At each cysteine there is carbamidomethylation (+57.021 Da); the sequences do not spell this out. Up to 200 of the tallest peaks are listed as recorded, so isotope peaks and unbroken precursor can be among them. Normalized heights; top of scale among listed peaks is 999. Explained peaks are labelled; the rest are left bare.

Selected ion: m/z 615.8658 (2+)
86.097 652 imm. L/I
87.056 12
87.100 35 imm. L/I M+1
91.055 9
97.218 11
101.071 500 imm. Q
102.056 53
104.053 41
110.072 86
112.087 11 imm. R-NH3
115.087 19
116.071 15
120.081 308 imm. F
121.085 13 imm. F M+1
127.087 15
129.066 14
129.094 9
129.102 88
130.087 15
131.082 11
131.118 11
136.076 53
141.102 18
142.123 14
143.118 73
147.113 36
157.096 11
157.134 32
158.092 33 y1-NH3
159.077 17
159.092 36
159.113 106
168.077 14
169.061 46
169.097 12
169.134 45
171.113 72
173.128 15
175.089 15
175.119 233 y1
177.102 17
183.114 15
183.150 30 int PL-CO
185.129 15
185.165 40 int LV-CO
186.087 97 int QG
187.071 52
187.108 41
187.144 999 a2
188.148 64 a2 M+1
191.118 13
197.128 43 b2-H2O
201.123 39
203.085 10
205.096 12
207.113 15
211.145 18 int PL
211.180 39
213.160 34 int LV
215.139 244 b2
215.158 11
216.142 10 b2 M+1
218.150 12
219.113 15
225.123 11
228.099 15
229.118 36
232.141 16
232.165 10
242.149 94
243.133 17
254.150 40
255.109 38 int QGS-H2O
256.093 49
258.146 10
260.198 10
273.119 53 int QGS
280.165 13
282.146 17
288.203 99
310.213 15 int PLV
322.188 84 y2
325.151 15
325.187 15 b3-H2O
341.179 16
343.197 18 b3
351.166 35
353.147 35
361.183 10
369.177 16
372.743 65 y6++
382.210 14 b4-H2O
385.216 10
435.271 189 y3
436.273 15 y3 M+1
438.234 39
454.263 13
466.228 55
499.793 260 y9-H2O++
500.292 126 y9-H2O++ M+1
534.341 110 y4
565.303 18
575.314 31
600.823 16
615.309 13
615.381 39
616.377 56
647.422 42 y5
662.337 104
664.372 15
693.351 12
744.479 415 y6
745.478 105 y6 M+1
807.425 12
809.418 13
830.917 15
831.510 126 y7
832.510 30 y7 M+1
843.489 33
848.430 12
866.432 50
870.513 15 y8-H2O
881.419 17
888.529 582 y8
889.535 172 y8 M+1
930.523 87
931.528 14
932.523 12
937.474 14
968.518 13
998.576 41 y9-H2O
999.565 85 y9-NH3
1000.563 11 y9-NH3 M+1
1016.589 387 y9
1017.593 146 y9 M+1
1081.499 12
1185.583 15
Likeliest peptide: TLQGSPLVLFR (0.99)
Modified residues: none
Elemental formula: C57H95N15O15
Error: +3.1 ppm
Matched intensity: 71%
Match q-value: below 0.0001
Observed mass: 1229.717 Da
Likely also present: IGAVHSVVFAGFSSEALR (3+, m/z 616.34): b2 171.11, b3 242.15, y2 288.20, y5 575.31, y7 809.42, y8 866.43, y9 937.47

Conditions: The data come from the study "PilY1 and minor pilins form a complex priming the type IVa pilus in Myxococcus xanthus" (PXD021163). Derived from Myxococcus xanthus DK 1622. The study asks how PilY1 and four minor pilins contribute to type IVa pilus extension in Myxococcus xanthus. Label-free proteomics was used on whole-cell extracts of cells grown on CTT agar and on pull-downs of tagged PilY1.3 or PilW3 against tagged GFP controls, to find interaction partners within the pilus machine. Experimental condition: strain: DK1622 derivative. The peptides result from digestion with trypsin. The mass spectrometer was Q Exactive.